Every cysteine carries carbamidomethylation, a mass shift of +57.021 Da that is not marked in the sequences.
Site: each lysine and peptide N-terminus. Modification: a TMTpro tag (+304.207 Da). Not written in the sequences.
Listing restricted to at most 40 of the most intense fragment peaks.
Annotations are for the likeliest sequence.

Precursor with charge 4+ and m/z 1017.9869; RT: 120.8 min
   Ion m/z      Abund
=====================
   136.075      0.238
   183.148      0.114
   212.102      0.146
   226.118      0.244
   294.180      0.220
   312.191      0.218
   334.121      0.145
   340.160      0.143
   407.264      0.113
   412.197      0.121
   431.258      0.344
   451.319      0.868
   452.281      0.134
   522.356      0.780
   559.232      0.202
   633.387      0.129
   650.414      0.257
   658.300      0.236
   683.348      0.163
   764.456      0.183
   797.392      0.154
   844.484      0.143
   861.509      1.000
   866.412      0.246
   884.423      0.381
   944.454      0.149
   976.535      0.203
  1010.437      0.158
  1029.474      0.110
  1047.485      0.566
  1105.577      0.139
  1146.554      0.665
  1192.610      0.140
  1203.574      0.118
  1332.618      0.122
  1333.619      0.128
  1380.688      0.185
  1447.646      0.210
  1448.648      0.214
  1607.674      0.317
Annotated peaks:
451.319 y1 +K
522.356 y2 +A
650.414 y3 +Q
764.456 y4 +N
861.509 y5 +P
431.258 y5++
976.535 y6 +D
1105.577 y7 +E
1192.610 y8 +S
1380.688 y10 +ST
452.281 b1 +F
683.348 b3 +CA
797.392 b5 +GG
884.423 b6 +S
1047.485 b7 +Y
1146.554 b8 +V
1203.574 b9 +G
1332.618 b10 +E
1447.646 b11 +D
1607.674 b12 +C
633.387 y3-NH3
844.484 y5-NH3
866.412 b6-H2O
1029.474 b7-H2O
212.102 internal PN
226.118 internal PQ
294.180 internal PIT-H2O
312.191 internal PIT
334.121 internal WM[Oxidation]
340.160 internal PNQ
412.197 internal PQW
559.232 internal PQWM[Oxidation]
658.300 internal PQWM[Oxidation]V
136.075 imm(Y)
1333.619 b10 isotope
1448.648 b11 isotope
ID: FCAGGSYVGEDCPQWM[Oxidation]VPITISTSEDPNQAK
Assignment confidence: firm, 99%
Modifications: oxidation on M16; Calculated monoisotopic mass: 4067.9200 Da; Precursor error: -0.4 ppm; Share of listed intensity explained: 95%; Backbone bonds with an ion: 19 of 30; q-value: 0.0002; Protein: Puromycin-sensitive aminopeptidase (NPEPPS, P55786); Position in protein: 526-556; Order not fixed by the main ion series: C2-A3, P13-I21, S22-T23

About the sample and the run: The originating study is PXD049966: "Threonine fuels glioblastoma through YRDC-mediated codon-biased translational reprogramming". The sample derives from Homo sapiens. Cell pellets lysed in NP-40 buffer with protease and phosphatase inhibitors; 50 µg protein trypsin-digested, TMTpro labelled, fractionated, and analysed on an Orbitrap Fusion Lumos with MS2 acquisition. Experimental condition: strain: GSC456; material: glioblastoma stem cells; health: glioblastoma; fraction: 04. The protease used was trypsin. MS instrument: Orbitrap Fusion Lumos | fragmentation: HCD.